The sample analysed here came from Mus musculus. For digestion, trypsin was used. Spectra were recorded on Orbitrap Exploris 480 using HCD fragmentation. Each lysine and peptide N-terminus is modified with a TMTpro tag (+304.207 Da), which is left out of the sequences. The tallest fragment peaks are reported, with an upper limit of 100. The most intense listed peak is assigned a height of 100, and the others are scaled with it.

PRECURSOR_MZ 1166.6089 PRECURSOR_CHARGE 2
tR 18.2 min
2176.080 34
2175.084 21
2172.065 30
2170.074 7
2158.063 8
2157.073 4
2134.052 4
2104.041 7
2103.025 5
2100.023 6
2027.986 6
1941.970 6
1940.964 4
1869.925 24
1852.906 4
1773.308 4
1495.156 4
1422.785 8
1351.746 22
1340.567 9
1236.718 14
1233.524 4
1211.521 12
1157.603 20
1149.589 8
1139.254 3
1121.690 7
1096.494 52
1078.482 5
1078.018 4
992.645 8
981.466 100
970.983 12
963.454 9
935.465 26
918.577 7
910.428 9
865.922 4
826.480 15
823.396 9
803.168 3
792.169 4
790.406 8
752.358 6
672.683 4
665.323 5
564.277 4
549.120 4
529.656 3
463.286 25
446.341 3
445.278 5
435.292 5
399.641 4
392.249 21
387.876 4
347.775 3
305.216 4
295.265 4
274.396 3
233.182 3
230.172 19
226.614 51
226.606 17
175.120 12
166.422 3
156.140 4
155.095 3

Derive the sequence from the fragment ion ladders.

Given a precursor m/z of 1166.6089 and a charge of 2+, the neutral mass equals 2331.203 Da.

With water plus a proton (19.018) as the starting point, the y ladder from the C-terminus reads:
y1 175.120: +156.102 = R
y? 564.277: +389.157 = a gap, not read here
y? 665.323: +101.046 = T
y? 752.358: +87.035 = S
y? 823.396: +71.038 = A
y? 910.428: +87.032 = S
y? 981.466: +71.038 = A
y? 1096.494: +115.028 = D
y? 1211.521: +115.027 = D
y? 1340.567: +129.046 = E
y? 1869.925: +529.358 = a gap (could be K(+304.21) + P, in either order)
y? 1940.964: +71.039 = A
From the last y ion up to MH+: 391.25 = S with the terminal +304.21

b ladder (N-terminus first), start = proton (1.007):
b1 392.249: +391.242 = S with the terminal +304.21
b2 463.286: +71.037 = A
b4 992.645: +529.359 = a gap (could be K(+304.21) + P, in either order)
b5 1121.690: +129.045 = E
b6 1236.718: +115.028 = D
b7 1351.746: +115.028 = D
b8 1422.785: +71.039 = A

Partial sequence: SA<gap 529.359>EDDASAST<gap 389.157>R.

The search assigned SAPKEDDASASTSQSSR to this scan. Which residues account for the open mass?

PK[+304.2071] accounts for the 529.359 gap (calc. 529.355).
SQSS accounts for the 389.157 gap (calc. 389.155).
Whole peptide: calculated 2331.180 Da, measured 2331.203.

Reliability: secure
Assignments:
- 175.120: y1
- 564.277: y5
- 665.323: y6
- 752.358: y7
- 823.396: y8
- 910.428: y9
- 981.466: y10
- 1096.494: y11
- 1211.521: y12
- 1340.567: y13
- 1869.925: y15
- 935.465: y15++
- 1940.964: y16
- 970.983: y16++
- 392.249: b1
- 463.286: b2
- 992.645: b4
- 1121.690: b5
- 1236.718: b6
- 1351.746: b7
- 1422.785: b8
- 963.454: y10-H2O
- 1078.482: y11-H2O
- 1852.906: y15-NH3
- 445.278: b2-H2O
- 435.292: a2
- 1157.603: precursor-H2O++
- 305.216: cleaved tag
- 1941.970: y16 iso1